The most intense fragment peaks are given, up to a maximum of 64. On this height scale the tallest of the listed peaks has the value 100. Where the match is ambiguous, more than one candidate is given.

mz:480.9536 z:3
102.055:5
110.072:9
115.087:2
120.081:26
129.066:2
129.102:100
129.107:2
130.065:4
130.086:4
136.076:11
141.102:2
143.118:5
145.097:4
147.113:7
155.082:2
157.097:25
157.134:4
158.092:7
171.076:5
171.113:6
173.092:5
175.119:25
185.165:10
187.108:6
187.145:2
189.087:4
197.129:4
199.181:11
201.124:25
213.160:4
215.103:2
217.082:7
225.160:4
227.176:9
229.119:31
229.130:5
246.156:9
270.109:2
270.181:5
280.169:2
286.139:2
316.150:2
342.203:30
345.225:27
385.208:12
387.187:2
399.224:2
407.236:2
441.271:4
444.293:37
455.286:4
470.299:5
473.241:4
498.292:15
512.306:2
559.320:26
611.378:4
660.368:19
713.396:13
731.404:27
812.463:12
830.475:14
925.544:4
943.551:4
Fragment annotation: [(175.119, "y1"), (246.156, "y2"), (345.225, "y3"), (444.293, "y4"), (559.320, "y5"), (660.368, "y6"), (731.404, "y7"), (830.475, "y8"), (943.551, "y9"), (157.097, "b2"), (270.181, "b3"), (385.208, "b4"), (498.292, "b5"), (611.378, "b6"), (158.092, "y1-NH3"), (229.130, "y2-NH3"), (713.396, "y7-H2O"), (812.463, "y8-H2O"), (925.544, "y9-H2O"), (129.102, "a2"), (470.299, "a5"), (143.118, "VA-CO internal"), (145.097, "AT-CO internal"), (155.082, "AT-H2O internal"), (171.113, "VA internal"), (173.092, "AT internal"), (185.165, "VI-CO internal"), (187.108, "DV-CO internal"), (189.087, "TD-CO internal"), (199.181, "IL-CO internal"), (201.124, "ID-CO internal"), (213.160, "VI internal"), (215.103, "DV internal"), (217.082, "TD internal"), (227.176, "IL internal"), (229.119, "ID internal"), (316.150, "TDV internal"), (342.203, "IDI internal"), (387.187, "VATD internal"), (441.271, "VIDI internal"), (455.286, "IDIL internal")]
Candidates, best first:
1. GVIDILVATDVVAR [very high, 99%]
Chemical formula: C64H113N17O20
Calculated monoisotopic mass: 1439.8348 Da
Mass error: +2.9 ppm
Backbone bonds with an ion: 12 of 13
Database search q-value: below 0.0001
Protein match: ATP-dependent RNA helicase DeaD (deaD, B6ER63)
Order taken from the database: G1-V2

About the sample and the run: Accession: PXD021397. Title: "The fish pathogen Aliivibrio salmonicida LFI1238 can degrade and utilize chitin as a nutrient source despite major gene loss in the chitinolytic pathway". Species of origin: Aliivibrio salmonicida LFI1238. Enzyme: trypsin. MS instrument: Q Exactive | fragmentation: HCD.